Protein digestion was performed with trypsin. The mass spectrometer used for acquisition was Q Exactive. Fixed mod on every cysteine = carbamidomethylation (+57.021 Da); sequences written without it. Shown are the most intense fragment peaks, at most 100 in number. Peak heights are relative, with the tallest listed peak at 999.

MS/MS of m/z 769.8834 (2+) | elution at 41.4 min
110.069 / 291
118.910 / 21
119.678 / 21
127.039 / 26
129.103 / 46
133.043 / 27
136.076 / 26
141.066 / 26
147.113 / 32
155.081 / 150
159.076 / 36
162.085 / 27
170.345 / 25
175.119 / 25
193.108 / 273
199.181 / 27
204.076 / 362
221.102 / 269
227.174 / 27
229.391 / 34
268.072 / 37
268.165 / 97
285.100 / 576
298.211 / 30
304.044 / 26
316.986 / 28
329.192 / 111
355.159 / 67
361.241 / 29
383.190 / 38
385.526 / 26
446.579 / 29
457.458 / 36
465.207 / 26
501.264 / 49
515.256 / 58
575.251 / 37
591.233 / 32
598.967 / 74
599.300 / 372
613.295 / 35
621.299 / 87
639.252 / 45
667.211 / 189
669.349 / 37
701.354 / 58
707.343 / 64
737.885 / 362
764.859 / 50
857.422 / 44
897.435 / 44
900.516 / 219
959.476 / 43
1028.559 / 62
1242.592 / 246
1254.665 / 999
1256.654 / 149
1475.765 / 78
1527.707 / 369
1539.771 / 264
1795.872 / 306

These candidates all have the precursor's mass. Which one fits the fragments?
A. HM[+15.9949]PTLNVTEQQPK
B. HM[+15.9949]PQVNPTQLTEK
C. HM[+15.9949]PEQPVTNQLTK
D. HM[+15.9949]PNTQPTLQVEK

Choice C (HM[+15.9949]PEQPVTNQLTK).

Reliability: firm, 99%
Peak labels: y(1) 147.11; y(3) 361.24; y(8) 900.52; y(9) 1028.56; y(11) 1254.67; y(12)²⁺ 701.35; b(2) 285.10; b(5) 639.25; y(1)-H2O 129.10; y(12)-CH4SO²⁺ 669.35; b(2)-CH4SO 221.10; parent-CH4SO²⁺ 737.89; int PEQ 355.16; immonium H 110.07